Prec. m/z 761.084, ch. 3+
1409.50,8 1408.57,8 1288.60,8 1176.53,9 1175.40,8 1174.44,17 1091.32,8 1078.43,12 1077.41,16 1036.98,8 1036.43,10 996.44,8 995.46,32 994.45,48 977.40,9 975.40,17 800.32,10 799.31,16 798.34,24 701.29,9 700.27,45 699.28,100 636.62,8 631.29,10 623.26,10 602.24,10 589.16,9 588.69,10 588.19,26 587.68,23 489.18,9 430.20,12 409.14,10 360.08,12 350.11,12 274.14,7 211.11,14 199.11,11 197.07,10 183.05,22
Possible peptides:
1. LPPILMAHGIEDPVVPIEQGR [90%]
Chemical formula: C103H169N27O29S; Intensity explained: 56%; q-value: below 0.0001; Protein: Phospholipase/Carboxylesterase (Tery_2641, Q111I8); Residues whose order the peaks leave open: L1-P2, P3-H8, G9-D12, P13-V14, Q19-R21
Marked peaks: 183.05 is a2, 211.11 is b2, 350.11 is y6^2+, 360.08 is y3, 489.18 is y4, 602.24 is y5, 699.28 is y6, 700.27 is y6 isotope, 798.34 is y7, 977.40 is y9-NH3, 994.45 is y9, 995.46 is y9 isotope, 1036.43 is y19^2+, 1408.57 is y13, 1409.50 is y13 isotope

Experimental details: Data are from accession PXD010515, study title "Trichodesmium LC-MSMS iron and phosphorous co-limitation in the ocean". The sample originates from Trichodesmium erythraeum IMS101. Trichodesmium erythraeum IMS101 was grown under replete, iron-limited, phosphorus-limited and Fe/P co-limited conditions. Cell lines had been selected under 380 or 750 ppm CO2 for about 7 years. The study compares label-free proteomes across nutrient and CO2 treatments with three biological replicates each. Conditions of this sample: strain: IMS101. Cleaved with trypsin. The data come from Orbitrap Fusion. The fragment scans are low resolution (about ±0.5 m/z).